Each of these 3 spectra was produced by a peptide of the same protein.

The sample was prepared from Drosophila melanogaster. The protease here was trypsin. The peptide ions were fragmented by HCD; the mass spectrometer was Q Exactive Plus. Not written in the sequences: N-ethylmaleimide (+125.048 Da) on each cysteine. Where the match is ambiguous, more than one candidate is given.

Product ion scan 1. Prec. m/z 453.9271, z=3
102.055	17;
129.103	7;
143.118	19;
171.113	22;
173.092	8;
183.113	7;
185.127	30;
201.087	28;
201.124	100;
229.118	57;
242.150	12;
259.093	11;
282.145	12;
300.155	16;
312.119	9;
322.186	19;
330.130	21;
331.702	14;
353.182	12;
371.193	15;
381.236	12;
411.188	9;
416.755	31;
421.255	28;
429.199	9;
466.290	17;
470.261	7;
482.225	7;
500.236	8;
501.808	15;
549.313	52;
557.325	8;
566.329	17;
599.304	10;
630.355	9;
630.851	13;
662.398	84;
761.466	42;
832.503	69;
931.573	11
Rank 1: VEEAVAVLQVHR(+10.01)
Confidence in the match: 0.99
Identified fragments: 185.127 y1 +R(+10.01), 322.186 y2 +H, 421.255 y3 +V, 549.313 y4 +Q, 662.398 y5 +L, 331.702 y5++, 761.466 y6 +V, 381.236 y6++, 832.503 y7 +A, 416.755 y7++, 931.573 y8 +V, 466.290 y8++, 501.808 y9++ +A, 566.329 y10++ +E, 630.851 y11++ +E, 229.118 b2 +VE, 429.199 b4 +EA, 599.304 b6 +VA, 557.325 y10-H2O++, 411.188 b4-H2O, 201.124 a2, 143.118 internal AV-CO, 171.113 internal AV, 173.092 internal EA-CO, 201.087 internal EA, 242.150 internal LQ, 259.093 internal EE, 282.145 internal EAV-H2O, 300.155 internal EAV, 312.119 internal EEA-H2O, 330.130 internal EEA, 371.193 internal EAVA, 102.055 E immonium

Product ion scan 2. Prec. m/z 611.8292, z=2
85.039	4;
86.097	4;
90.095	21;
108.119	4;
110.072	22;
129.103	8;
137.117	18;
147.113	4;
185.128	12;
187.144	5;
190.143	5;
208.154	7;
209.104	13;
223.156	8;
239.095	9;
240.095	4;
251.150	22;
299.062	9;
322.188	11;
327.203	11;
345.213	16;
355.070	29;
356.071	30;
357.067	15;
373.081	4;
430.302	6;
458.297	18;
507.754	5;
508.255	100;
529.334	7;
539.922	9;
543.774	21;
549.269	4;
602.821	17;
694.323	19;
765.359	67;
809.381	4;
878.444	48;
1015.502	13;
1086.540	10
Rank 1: K(+8.01)AHLASQYMR(+10.01)
Confidence in the match: 0.99
Identified fragments: 185.128 y1 +R(+10.01), 694.323 y5, 765.359 y6 +A, 878.444 y7 +L, 1015.502 y8 +H, 508.255 y8++, 1086.540 y9 +A, 543.774 y9++, 208.154 b2 +K(+8.01)A, 345.213 b3 +H, 458.297 b4 +L, 529.334 b5 +A, 190.143 b2-H2O, 327.203 b3-H2O, 430.302 a4, 602.821 precursor-H2O++, 209.104 internal AH, 223.156 internal HL-CO, 251.150 internal HL, 322.188 internal AHL, 86.097 L/I immonium, 110.072 H immonium

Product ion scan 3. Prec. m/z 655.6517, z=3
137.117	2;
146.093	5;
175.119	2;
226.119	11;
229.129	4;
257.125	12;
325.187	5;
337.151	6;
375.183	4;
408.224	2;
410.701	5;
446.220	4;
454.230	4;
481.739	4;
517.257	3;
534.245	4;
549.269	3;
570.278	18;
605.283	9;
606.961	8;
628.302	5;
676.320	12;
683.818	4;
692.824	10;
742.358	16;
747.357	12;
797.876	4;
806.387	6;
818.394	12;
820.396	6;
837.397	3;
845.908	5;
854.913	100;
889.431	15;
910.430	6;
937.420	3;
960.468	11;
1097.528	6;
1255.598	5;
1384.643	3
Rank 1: GAQPQVQ(+0.98)GTHAAAAAANNMR
Confidence in the match: 0.99
Identified fragments: 175.119 y1 +R, 534.245 y4 +NNM, 605.283 y5 +A, 676.320 y6 +A, 747.357 y7 +A, 818.394 y8 +A, 889.431 y9 +A, 960.468 y10 +A, 1097.528 y11 +H, 549.269 y11++, 1255.598 y13 +GT, 628.302 y13++, 1384.643 y14 +Q(+0.98), 692.824 y14++, 742.358 y15++ +V, 806.387 y16++ +Q, 854.913 y17++ +P, 570.278 y17+++, 257.125 b3 +GAQ, 683.818 y14-H2O++, 797.876 y16-NH3++, 845.908 y17-H2O++, 910.430 y18-NH3++, 337.151 b4-NH3, 229.129 a3, 226.119 internal QP, 325.187 internal PQV, 454.230 internal PQVQ(+0.98)

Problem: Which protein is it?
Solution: Polyadenylate-binding protein (pAbp, P21187).

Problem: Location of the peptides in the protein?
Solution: KAHLASQYMR (369-378), GAQPQVQGTHAAAAAANNMR (469-488), VEEAVAVLQVHR (617-628).

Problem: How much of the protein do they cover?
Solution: The coverage comes to 42 of 634 residues, or 7%.